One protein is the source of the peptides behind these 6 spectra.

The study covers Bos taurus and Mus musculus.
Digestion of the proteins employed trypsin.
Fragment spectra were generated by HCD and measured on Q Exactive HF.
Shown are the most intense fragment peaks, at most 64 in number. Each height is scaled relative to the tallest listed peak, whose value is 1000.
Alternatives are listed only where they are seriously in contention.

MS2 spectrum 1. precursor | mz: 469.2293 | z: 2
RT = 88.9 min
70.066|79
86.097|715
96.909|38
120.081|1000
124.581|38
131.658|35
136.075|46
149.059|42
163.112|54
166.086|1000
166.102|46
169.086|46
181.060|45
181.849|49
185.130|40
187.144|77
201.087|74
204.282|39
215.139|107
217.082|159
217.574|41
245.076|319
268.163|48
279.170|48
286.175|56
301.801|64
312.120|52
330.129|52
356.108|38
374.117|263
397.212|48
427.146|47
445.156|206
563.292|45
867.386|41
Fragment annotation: 166.086 y1+, 279.170 y2+, 245.076 b2+, 374.117 b3+, 445.156 b4+, 356.108 b3-H2O+, 427.146 b4-H2O+, 217.082 a2+, 185.130 internal AL, 187.144 internal LT-CO, 201.087 internal EA, 215.139 internal LT, 268.163 internal ALT-H2O, 286.175 internal ALT, 312.120 internal EEA-H2O, 330.129 internal EEA, 86.097 L/I immonium, 120.081 F immonium
First choice: DEEALTLF
Match confidence: 0.98
Also possible: n/a

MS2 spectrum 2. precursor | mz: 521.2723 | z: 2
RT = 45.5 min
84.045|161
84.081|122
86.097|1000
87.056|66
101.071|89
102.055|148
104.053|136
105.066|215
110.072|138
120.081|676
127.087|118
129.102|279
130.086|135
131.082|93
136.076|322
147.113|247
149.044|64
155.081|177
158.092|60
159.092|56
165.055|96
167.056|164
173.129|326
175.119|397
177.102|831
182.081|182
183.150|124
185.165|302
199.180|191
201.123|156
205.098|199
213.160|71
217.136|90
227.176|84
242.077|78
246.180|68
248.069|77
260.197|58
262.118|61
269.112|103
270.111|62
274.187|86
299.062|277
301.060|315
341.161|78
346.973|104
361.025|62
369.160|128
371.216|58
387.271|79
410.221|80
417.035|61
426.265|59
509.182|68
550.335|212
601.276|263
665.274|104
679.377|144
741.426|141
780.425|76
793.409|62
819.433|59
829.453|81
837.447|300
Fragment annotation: 175.119 y1+, 274.187 y2+, 387.271 y3+, 550.335 y4+, 679.377 y5+, 780.425 y6+, 837.447 y7+, 205.098 b2+, 262.118 b3+, 158.092 y1-NH3+, 819.433 y7-H2O+, 410.221 y7-H2O++, 177.102 a2+, 185.165 internal LV-CO, 213.160 internal LV, 84.045 E-H2O immonium, 86.097 L/I immonium, 102.055 E immonium, 120.081 F immonium, 136.076 Y immonium
First choice: GFGTEYLVR
Match confidence: 0.99
Also possible: n/a

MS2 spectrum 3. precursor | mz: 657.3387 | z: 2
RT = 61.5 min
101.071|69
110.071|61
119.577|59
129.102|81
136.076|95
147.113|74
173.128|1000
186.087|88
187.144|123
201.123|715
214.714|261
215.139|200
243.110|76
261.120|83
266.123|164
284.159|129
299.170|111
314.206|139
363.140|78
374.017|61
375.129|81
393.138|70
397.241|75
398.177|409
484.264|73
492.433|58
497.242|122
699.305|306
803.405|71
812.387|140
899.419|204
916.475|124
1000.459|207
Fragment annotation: 261.120 y2+, 398.177 y3+, 497.242 y4+, 699.305 y6+, 812.387 y7+, 899.419 y8+, 1000.459 y9+, 201.123 b2+, 314.206 b3+, 243.110 y2-H2O+, 397.241 b4-H2O+, 173.128 a2+, 187.144 internal LT-CO, 215.139 internal LT, 266.123 internal HQ, 101.071 Q immonium, 110.071 H immonium
First choice: SILTSISDVHQN
Match confidence: 0.99
Also possible: n/a

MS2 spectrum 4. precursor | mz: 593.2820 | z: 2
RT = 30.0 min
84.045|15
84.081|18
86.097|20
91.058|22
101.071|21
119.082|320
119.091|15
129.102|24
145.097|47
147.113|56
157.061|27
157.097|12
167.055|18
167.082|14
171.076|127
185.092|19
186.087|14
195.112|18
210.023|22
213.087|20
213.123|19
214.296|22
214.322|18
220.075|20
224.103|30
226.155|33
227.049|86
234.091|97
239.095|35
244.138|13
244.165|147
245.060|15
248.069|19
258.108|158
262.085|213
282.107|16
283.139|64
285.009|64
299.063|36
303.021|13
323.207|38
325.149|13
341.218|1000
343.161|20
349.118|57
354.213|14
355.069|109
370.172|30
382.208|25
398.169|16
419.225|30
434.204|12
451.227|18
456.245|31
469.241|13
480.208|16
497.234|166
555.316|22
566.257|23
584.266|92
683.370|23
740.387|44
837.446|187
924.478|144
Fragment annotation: 147.113 y1+, 244.165 y2+, 341.218 y3+, 456.245 y4+, 555.316 y5+, 683.370 y6+, 740.387 y7+, 837.446 y8+, 419.225 y8++, 924.478 y9+, 262.085 b2+, 349.118 b3+, 129.102 y1-H2O+, 226.155 y2-H2O+, 323.207 y3-H2O+, 234.091 a2+, 157.097 internal SP-CO, 167.082 internal SP-H2O, 185.092 internal SP, 186.087 internal GQ, 195.112 internal PP, 213.087 internal DP, 220.075 internal C[+57.0215]S-CO, 248.069 internal C[+57.0215]S, 283.139 internal PGQ, 343.161 internal QVD, 370.172 internal SPGQ, 382.208 internal PGQV, 497.234 internal PGQVD, 84.045 Q-NH3 immonium, 84.081 K-NH3 immonium, 101.071 Q immonium
First choice: TC[+57.0215]SPGQVDPPK
Match confidence: 0.99
Also possible: n/a

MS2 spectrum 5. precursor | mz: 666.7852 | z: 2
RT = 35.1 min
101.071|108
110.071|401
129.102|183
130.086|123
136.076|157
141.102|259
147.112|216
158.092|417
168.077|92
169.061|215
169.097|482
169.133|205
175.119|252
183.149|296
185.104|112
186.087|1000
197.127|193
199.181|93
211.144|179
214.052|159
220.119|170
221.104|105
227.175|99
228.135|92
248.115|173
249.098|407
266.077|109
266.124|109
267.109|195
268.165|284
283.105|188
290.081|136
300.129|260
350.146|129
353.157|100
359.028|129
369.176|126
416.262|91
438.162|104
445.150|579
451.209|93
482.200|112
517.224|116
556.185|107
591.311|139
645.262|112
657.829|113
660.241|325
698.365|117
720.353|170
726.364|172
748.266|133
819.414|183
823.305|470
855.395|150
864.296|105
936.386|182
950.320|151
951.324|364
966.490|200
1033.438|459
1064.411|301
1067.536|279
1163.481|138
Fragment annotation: 445.150 y3+, 660.241 y5+, 823.305 y6+, 936.386 y7+, 1033.438 y8+, 517.224 y8++, 186.087 b2+, 300.129 b3+, 290.081 y2-H2O+, 556.185 y4-NH3+, 168.077 b2-H2O+, 169.061 b2-NH3+, 283.105 b3-NH3+, 158.092 a2+, 353.157 internal SQH, 482.200 internal SQHE, 101.071 Q immonium, 110.071 H immonium, 136.076 Y immonium
First choice: NANPLYSQHEC[+57.0215]
Match confidence: 0.99
Also possible: n/a

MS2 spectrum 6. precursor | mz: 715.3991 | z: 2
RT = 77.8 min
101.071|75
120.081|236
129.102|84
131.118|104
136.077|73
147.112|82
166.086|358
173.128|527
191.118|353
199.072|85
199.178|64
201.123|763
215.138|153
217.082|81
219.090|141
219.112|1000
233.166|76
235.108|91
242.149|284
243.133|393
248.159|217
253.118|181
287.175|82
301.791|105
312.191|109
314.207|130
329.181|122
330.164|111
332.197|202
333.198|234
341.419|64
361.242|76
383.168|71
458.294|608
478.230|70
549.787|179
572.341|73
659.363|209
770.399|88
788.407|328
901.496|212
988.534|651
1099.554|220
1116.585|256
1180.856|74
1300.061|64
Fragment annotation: 147.112 y1+, 248.159 y2+, 361.242 y3+, 458.294 y4+, 572.341 y5+, 659.363 y6+, 788.407 y7+, 901.496 y8+, 988.534 y9+, 1116.585 y10+, 201.123 b2+, 314.207 b3+, 129.102 y1-H2O+, 770.399 y7-H2O+, 1099.554 y10-NH3+, 549.787 y10-H2O++, 173.128 a2+, 199.072 internal ES-H2O, 215.138 internal LT, 217.082 internal ES, 242.149 internal IQ, 243.133 internal LE, 312.191 internal PLT, 329.181 internal IQS, 330.164 internal SLE, 101.071 Q immonium
First choice: SLIQSLESNPLTK
Match confidence: 0.99
Also possible: n/a

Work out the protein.
Retinal-specific phospholipid-transporting ATPase ABCA4 (Abca4, O35600, Mus musculus).